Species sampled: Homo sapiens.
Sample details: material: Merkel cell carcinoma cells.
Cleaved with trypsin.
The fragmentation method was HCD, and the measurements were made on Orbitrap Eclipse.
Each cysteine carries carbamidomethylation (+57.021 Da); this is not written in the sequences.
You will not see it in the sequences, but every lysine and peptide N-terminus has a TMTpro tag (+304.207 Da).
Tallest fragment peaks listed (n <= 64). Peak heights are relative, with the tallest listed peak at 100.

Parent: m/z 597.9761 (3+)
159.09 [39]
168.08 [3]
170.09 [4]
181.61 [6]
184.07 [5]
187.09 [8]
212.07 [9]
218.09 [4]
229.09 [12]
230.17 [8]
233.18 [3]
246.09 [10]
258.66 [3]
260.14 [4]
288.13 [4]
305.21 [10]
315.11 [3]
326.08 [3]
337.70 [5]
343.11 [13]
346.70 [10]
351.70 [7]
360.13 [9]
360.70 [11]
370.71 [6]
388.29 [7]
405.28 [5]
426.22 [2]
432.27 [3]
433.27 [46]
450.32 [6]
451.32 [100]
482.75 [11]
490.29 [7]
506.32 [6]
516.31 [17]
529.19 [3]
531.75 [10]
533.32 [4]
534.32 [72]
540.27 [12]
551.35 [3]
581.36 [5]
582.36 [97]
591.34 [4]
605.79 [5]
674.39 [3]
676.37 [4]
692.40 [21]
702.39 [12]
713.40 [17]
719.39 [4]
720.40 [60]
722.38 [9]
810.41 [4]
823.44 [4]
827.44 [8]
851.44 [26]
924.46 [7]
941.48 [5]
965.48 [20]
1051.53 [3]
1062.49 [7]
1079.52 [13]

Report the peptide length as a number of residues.
Number of residues: 9.

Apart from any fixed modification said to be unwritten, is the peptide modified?
Nope.

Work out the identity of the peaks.
451.32 = y1; 582.36 = y2; 713.40 = y3; 827.44 = y4; 941.48 = y5; 433.27 = b1; 534.32 = b2; 720.40 = b3; 851.44 = b4; 965.48 = b5; 1079.52 = b6; 810.41 = y4-NH3; 924.46 = y5-NH3; 516.31 = b2-H2O; 702.39 = b3-H2O; 1062.49 = b6-NH3; 405.28 = a1; 506.32 = a2; 692.40 = a3; 823.44 = a4; 1051.53 = a6; 218.09 = MN-CO internal; 229.09 = NN internal; 246.09 = MN internal; 260.14 = TW-CO internal; 288.13 = TW internal; 360.13 = MNN internal; 159.09 = imm W; 305.21 = tag ion

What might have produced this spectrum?
QTWMNNMMK (confidence 99%)

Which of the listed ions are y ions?
y1, y2, y3, y4 and y5.

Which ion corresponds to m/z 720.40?
m/z 720.40 represents b3, namely the first 3 residues (QTW), charge 1+.